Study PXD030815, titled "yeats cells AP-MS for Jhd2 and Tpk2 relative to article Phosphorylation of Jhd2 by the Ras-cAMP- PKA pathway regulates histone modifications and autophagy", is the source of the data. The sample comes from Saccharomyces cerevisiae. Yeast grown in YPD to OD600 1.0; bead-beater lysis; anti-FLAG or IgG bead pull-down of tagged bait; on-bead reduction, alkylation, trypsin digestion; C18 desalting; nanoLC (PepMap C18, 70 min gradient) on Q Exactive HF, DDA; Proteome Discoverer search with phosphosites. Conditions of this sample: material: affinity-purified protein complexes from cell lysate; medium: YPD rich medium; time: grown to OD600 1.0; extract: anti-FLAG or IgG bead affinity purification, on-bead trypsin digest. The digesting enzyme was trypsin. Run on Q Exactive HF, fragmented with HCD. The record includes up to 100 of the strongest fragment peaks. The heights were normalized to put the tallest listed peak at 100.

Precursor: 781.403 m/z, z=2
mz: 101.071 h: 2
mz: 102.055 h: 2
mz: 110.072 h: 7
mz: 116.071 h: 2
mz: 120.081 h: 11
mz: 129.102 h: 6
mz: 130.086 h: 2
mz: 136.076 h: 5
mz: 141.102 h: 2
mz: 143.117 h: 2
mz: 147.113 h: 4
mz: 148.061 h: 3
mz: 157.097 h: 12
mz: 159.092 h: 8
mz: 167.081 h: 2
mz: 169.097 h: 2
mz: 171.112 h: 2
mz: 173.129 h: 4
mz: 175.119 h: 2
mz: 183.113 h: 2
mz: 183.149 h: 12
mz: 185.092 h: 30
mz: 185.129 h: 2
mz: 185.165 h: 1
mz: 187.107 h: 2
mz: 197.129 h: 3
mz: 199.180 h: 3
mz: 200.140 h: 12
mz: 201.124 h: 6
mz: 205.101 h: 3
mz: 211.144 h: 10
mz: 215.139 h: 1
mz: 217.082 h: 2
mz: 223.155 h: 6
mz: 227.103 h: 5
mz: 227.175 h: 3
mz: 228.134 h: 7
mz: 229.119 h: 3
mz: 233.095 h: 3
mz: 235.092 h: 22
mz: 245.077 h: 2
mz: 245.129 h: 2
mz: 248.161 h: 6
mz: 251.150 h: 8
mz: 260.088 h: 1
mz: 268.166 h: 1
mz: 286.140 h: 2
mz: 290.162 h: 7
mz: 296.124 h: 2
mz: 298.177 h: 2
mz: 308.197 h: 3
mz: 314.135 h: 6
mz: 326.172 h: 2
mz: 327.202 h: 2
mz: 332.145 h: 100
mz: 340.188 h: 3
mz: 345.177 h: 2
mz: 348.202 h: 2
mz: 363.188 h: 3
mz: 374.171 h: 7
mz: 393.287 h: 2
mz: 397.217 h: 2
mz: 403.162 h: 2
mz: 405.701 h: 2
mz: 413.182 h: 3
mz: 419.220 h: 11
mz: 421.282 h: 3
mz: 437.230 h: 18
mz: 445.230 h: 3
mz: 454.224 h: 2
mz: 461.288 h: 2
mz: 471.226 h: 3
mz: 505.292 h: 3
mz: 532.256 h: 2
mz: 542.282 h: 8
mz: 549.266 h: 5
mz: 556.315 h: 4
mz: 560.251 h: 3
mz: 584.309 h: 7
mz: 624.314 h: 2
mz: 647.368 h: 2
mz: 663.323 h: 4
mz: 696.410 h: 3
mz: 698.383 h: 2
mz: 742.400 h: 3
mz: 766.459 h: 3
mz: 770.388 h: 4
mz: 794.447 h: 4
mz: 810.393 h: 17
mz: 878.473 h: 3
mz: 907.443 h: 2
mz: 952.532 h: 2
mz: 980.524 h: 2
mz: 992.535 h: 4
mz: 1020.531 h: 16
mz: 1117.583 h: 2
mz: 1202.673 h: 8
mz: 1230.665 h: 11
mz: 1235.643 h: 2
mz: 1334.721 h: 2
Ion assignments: 148.061 (y1); 235.092 (y2); 332.145 (y3); 445.230 (y4); 542.282 (y5); 251.150 (b2); 437.230 (b3); 663.323 (b5); 810.393 (b6); 405.701 (b6^2); 907.443 (b7); 454.224 (b7^2); 1020.531 (b8); 1117.583 (b9); 1230.665 (b10); 217.082 (y2-H2O); 314.135 (y3-H2O); 419.220 (b3-H2O); 223.155 (a2); 992.535 (a8); 1202.673 (a10); 157.097 (int PS-CO); 167.081 (int PS-H2O); 183.149 (int PL-CO); 185.092 (int PS); 211.144 (int PL); 227.103 (int PE); 245.129 (int FP); 298.177 (int LPS); 308.197 (int PLP); 374.171 (int PEF); 413.182 (int WPE); 421.282 (int PLPL); 471.226 (int PEFP); 560.251 (int WPEF); 584.309 (int PEFPL); 102.055 (imm(E)); 110.072 (imm(H)); 120.081 (imm(F)); 159.092 (imm(W))
Matches:
  HIWPEFPLPLPSE - 99%
Formula: C77H108N16O19
Explained intensity: 69%
Source protein: DNA polymerase alpha-binding protein (CTF4, Q01454)
Residues whose order the peaks leave open: H1-I2, P4-E5